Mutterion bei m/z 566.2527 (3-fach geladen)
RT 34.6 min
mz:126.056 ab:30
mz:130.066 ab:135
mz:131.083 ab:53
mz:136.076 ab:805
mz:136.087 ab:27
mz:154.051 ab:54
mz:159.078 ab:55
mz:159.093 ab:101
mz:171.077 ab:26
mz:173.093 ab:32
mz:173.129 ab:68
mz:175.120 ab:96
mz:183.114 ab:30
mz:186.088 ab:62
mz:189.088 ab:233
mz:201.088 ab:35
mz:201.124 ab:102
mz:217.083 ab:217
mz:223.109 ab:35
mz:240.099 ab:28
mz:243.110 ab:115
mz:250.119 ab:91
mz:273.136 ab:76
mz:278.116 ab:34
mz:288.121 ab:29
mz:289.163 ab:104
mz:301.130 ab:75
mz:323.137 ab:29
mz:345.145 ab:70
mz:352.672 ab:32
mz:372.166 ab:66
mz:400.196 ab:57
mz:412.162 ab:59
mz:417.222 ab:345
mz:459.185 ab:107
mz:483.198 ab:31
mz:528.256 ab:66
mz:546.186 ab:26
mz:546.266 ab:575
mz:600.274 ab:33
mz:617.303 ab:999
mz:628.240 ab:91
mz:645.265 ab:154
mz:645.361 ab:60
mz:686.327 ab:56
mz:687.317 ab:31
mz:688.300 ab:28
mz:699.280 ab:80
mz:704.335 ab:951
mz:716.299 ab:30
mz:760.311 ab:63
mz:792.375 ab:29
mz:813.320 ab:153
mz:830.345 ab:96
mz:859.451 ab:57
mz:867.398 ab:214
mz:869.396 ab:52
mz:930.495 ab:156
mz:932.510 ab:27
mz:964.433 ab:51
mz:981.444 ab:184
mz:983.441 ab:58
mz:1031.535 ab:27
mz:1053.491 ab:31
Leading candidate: SEQNWANYSAEQNR
Certainty: 0.99
Alternative assignments: none
Modifications: none | Chemical formula: C70H101N23O27 | Monoisotopic mass: 1695.7237 Da | Organism: Homo sapiens | Observed mass: 1695.736 Da | Stretches of unproven order: S1-E2
Assigned peaks: y5 617.303 | y6 704.335 | imm. Y 136.076 | y4 546.266 | y3 417.222 | a2 189.088 | b2 217.083 | y7 867.398 | y8 981.444 | b5 645.265 | b7-NH3 813.320 | int QN 243.110 | b4 459.185 | y2 289.163 | imm. W 159.093 | y1 175.120 | b7 830.345 | int NY-CO 250.119 | b5-NH3 628.240 | b6-NH3 699.280 | int NW-CO 273.136 | int NW 301.130 | b3 345.145 | y4-H2O 528.256 | int NWA 372.166 | int AN 186.088 | y3-NH3 400.196 | y6-H2O 686.327 | int SA 159.078 | int SA-CO 131.083 | int AE 201.088 | int NY 278.116 | y5-NH3 600.274 | y6++ 352.672 | int AE-CO 173.093 | b6 716.299 | int SAE 288.121

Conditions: Organism: Homo sapiens. Spectra were acquired by HCD fragmentation.